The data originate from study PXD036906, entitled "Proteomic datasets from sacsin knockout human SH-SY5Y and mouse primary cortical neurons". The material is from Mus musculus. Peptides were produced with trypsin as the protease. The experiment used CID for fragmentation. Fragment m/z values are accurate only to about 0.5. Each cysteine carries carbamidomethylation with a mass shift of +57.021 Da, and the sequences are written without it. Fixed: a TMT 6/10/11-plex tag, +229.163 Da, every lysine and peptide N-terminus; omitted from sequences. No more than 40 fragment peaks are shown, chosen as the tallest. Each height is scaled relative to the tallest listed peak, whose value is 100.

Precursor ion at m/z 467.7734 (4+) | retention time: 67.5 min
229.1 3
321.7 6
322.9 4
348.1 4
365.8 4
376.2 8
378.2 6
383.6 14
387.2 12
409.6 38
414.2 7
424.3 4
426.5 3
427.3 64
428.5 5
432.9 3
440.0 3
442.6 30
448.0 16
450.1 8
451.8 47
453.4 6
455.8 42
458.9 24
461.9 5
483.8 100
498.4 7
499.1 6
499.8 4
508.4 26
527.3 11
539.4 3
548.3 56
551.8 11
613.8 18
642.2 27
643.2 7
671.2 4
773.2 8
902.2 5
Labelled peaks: y1 +K at 376.2 | y3 2+ +YR at 348.1 | y4 2+ +A at 383.6 | y5 2+ +S at 427.3 | y6 2+ +I at 483.8 | y7 2+ +E at 548.3 | y8 2+ +M at 613.8 | y8 3+ at 409.6 | y9 2+ +D at 671.2 | y9 3+ at 448.0 | b2 +LA at 414.2 | b3 +L at 527.3 | b4 +D at 642.2 | b5 +M at 773.2 | b5 2+ at 387.2 | b6 2+ +E at 451.8 | b7 2+ +I at 508.4 | b8 2+ +S at 551.8 | b6-H2O 2+ at 442.6 | b4 13C at 643.2
Sequence: LALDMEISAYRK, confident
PTMs: only the fixed ones | Elemental formula: C78[13C]8H144N18[15N]2O23S | Calculated mass: 1867.0643 Da | Precursor error: +0.1 ppm | Bonds covered: 9 of 11 | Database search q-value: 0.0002 | Measured neutral mass: 1867.064 Da | Order not fixed by the main ion series: L1-A2, Y10-R11